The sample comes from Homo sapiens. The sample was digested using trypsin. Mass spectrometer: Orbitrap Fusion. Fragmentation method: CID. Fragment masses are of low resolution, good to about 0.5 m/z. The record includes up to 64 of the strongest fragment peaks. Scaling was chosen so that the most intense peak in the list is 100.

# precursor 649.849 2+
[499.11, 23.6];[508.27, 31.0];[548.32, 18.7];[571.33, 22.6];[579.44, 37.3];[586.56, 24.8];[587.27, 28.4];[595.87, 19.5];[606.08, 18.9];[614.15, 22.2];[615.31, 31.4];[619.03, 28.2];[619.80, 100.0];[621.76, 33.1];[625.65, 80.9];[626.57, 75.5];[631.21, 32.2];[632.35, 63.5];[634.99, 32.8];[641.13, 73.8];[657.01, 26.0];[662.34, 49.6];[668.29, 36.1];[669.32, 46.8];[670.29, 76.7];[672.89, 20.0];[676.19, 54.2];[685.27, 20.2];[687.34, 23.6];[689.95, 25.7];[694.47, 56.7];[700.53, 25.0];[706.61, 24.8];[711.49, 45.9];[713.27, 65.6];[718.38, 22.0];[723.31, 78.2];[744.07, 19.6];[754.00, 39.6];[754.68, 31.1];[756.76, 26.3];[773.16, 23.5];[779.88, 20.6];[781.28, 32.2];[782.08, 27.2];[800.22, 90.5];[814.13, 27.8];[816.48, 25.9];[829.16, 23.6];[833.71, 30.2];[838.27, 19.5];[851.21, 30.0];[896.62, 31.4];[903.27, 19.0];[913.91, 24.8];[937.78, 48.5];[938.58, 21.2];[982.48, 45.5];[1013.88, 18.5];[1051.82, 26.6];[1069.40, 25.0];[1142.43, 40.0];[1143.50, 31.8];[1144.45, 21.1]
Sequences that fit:
  [TMT6plex]-SMQHSPNLR	0.90
Mods: a TMT 6/10/11-plex tag on the N-terminus | Chemical formula: C51[13C]4H92N17[15N]O16S | Share of listed intensity explained: 18% | From protein: Nebulette (NEBL, O76041) | Protein positions: 949-957
Peak labels: [(499.11, "y4"), (723.31, "y6 +HS"), (851.21, "y7 +Q"), (982.48, "y8 +M"), (713.27, "b4"), (800.22, "b5 +S"), (548.32, "a3"), (641.13, "prec-H2O^2")]